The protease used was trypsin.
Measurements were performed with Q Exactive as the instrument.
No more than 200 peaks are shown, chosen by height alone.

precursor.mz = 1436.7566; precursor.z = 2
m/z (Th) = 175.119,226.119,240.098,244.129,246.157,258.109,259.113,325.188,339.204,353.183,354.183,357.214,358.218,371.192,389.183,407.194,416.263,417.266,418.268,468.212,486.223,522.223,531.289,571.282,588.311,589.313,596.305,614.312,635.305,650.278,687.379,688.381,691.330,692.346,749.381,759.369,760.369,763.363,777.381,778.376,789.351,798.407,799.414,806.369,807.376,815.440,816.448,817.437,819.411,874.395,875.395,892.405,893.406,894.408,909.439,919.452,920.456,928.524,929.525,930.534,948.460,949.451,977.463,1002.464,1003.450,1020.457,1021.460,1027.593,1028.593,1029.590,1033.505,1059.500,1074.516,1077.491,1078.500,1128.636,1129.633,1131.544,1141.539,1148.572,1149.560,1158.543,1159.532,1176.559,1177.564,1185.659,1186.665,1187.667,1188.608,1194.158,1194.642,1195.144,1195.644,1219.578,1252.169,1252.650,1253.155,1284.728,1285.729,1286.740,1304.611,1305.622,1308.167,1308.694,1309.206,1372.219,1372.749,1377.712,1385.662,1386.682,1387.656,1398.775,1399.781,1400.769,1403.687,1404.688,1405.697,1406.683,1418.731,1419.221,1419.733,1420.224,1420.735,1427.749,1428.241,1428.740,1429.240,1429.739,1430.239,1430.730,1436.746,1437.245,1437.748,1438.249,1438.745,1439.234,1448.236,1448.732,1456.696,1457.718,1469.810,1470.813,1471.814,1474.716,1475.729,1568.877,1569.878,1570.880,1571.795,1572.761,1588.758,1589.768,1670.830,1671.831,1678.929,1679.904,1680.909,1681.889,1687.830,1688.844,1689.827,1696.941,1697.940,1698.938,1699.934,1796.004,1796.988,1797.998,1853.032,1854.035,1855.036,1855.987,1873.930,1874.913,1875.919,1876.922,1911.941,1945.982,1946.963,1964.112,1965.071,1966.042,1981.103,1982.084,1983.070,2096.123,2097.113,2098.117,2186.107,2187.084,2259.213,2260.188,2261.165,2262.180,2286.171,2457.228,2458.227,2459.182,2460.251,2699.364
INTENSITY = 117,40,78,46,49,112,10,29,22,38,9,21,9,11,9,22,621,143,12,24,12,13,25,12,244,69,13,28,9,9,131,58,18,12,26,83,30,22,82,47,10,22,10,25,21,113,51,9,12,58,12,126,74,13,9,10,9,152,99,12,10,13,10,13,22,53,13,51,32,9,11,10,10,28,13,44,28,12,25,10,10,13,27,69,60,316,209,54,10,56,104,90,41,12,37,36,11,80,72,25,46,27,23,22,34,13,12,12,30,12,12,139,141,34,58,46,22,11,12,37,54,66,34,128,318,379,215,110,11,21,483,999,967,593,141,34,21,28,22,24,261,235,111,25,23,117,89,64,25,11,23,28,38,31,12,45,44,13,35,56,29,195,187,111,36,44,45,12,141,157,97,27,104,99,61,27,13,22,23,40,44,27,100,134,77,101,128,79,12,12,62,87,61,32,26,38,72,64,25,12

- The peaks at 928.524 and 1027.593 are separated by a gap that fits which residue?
  With a residue mass of 99.068, valine (V) matches the gap of 99.069.

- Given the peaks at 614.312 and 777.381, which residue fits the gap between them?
  The gap equals 163.069 and corresponds to tyrosine (Y), which has a residue mass of 163.063.

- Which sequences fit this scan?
  EQIDKYDQGVQVANVGTVLQVGDGIAR, very strong

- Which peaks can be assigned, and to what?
  * 175.119 = y1
* 246.157 = y2
* 416.263 = y4
* 531.289 = y5
* 588.311 = y6
* 687.379 = y7
* 815.440 = y8
* 928.524 = y9
* 1027.593 = y10
* 1128.636 = y11
* 1185.659 = y12
* 1284.728 = y13
* 1398.775 = y14
* 1469.810 = y15
* 1568.877 = y16
* 1696.941 = y17
* 1796.004 = y18
* 1853.032 = y19
* 1981.103 = y20
* 2096.123 = y21
* 1372.219 = y26 2+
* 258.109 = b2
* 371.192 = b3
* 486.223 = b4
* 614.312 = b5
* 777.381 = b6
* 892.405 = b7
* 1020.457 = b8
* 1077.491 = b9
* 1176.559 = b10
* 1304.611 = b11
* 1403.687 = b12
* 1474.716 = b13
* 1588.758 = b14
* 1687.830 = b15
* 2186.107 = b20
* 2457.228 = b23
* 571.282 = y6-NH3
* 798.407 = y8-NH3
* 1678.929 = y17-H2O
* 1679.904 = y17-NH3
* 240.098 = b2-H2O
* 353.183 = b3-H2O
* 468.212 = b4-H2O
* 596.305 = b5-H2O
* 759.369 = b6-H2O
* 874.395 = b7-H2O
* 1002.464 = b8-H2O
* 1003.450 = b8-NH3
* 1158.543 = b10-H2O
* 1159.532 = b10-NH3
* 1385.662 = b12-H2O
* 1456.696 = b13-H2O
* 749.381 = a6
* 1427.749 = parent-H2O 2+
* 1428.241 = parent-NH3 2+
* 1436.746 = parent 2+
* 244.129 = int. DK
* 357.214 = int. IDK
* 407.194 = int. DKY
* 522.223 = int. DKYD
* 259.113 = b2 iso1
* 354.183 = b3-H2O iso1
* 358.218 = int. IDK iso1
* 417.266 = y4 iso1
* 418.268 = y4 iso2
* 589.313 = y6 iso1
* 688.381 = y7 iso1
* 760.369 = b6-H2O iso1
* 799.414 = y8-NH3 iso1
* 816.448 = y8 iso1
* 875.395 = b7-H2O iso1
* 893.406 = b7 iso1
* 894.408 = b7 iso2
* 929.525 = y9 iso1
* 930.534 = y9 iso2
* 1021.460 = b8 iso1
* 1028.593 = y10 iso1
* 1029.590 = y10 iso2
* 1078.500 = b9 iso1
* 1129.633 = y11 iso1
* 1177.564 = b10 iso1
* 1186.665 = y12 iso1
* 1187.667 = y12 iso2
* 1285.729 = y13 iso1
* 1286.740 = y13 iso2
* 1305.622 = b11 iso1
* 1399.781 = y14 iso1
* 1404.688 = b12 iso1
* 1405.697 = b12 iso2
* 1428.740 = parent-NH3 2+ iso1
* 1429.240 = parent-NH3 2+ iso2
* 1429.739 = parent-NH3 2+ iso3
* 1437.245 = parent 2+ iso1
* 1437.748 = parent 2+ iso2
* 1438.249 = parent 2+ iso3
* 1470.813 = y15 iso1
* 1471.814 = y15 iso2
* 1475.729 = b13 iso1
* 1569.878 = y16 iso1
* 1570.880 = y16 iso2
* 1589.768 = b14 iso1
* 1680.909 = y17-NH3 iso1
* 1688.844 = b15 iso1
* 1697.940 = y17 iso1
* 1698.938 = y17 iso2
* 1699.934 = y17 iso3
* 1854.035 = y19 iso1
* 1855.036 = y19 iso2
* 2097.113 = y21 iso1
* 2098.117 = y21 iso2
* 2458.227 = b23 iso1

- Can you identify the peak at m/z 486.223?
  The peak at m/z 486.223 comes from b4, that is, the first 4 residues (EQID), charge 1+.